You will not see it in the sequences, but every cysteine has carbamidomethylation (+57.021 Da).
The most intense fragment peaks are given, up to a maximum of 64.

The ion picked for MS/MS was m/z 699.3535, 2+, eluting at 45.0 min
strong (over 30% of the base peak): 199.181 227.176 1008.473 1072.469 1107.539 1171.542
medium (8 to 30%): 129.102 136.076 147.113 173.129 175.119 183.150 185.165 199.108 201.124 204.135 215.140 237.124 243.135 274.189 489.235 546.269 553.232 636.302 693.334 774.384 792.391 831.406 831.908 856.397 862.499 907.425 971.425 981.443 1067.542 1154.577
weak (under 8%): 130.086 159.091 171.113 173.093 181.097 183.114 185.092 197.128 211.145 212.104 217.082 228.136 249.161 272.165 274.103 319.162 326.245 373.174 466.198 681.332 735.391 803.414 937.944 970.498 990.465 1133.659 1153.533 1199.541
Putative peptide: LIVTDGVFSM[+15.9949]DGK [99%]
Mods: oxidation on M10
Theoretical neutral mass: 1396.6908 Da
Error: +1.2 ppm
Cleavages seen: 9 of 12
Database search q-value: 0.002
Observed mass: 1396.692 Da
Identified fragments: 129.10 (y1-H2O) | 130.09 (y1-NH3) | 147.11 (y1) | 173.13 (internal-VT-CO) | 183.11 (internal-VT-H2O) | 199.18 (a2) | 201.12 (internal-VT) | 204.14 (y2) | 217.08 (internal-TD) | 227.18 (b2) | 274.10 (internal-TDG) | 319.16 (y3) | 326.25 (b3) | 373.17 (internal-VTDG) | 466.20 (y4) | 489.24 (y5-CH4SO) | 553.23 (y5) | 636.30 (y6-CH4SO) | 792.39 (y8-CH4SO) | 856.40 (y8) | 907.43 (y9-CH4SO) | 971.43 (y9) | 1008.47 (y10-CH4SO) | 1072.47 (y10) | 1107.54 (y11-CH4SO) | 1153.53 (y11-H2O) | 1171.54 (y11)

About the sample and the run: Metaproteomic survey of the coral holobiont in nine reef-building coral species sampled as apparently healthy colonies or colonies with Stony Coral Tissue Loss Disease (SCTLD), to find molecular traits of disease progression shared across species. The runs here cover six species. Sample conditions: organism: Pseudodiploria clivosa; material: coral nubbin (tissue with skeleton). Proteins were cut into peptides with trypsin. The instrument used was Orbitrap Fusion Lumos.